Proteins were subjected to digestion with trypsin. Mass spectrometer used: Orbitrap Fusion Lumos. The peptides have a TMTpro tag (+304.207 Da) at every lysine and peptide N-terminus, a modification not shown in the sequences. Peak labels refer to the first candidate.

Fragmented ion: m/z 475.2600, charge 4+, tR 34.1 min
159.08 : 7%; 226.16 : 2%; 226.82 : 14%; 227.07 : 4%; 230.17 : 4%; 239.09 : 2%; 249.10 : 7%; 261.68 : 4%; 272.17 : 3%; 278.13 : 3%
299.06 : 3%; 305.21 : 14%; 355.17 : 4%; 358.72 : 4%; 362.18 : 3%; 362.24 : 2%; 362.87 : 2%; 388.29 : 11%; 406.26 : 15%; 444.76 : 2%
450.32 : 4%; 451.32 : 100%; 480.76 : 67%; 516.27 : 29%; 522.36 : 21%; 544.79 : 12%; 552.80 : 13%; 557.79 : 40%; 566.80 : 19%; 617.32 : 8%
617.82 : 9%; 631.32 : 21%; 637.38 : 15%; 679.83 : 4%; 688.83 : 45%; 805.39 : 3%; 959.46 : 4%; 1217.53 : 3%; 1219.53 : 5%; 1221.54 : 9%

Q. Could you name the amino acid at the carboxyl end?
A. The residue is lysine (K).

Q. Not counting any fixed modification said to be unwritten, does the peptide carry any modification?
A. None.

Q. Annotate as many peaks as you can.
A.
451.32: y1 +K
226.16: y1(2+)
522.36: y2 +A
261.68: y2(2+)
637.38: y3 +D
406.26: b1 +T
358.72: b4(2+) +PGR
480.76: b6(2+) +ED
516.27: b7(2+) +A
566.80: b8(2+) +T
631.32: b9(2+) +E
688.83: b10(2+) +D
557.79: b8-H2O(2+)
679.83: b10-H2O(2+)
305.21: tag ion

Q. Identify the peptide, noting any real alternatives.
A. TPGREDATEDAK, probability 98%

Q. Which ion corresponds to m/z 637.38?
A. m/z 637.38 is assigned as y3, that is, the last 3 residues (DAK), charge 1+.

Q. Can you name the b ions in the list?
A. b1, b4, b6, b7, b8, b9 and b10.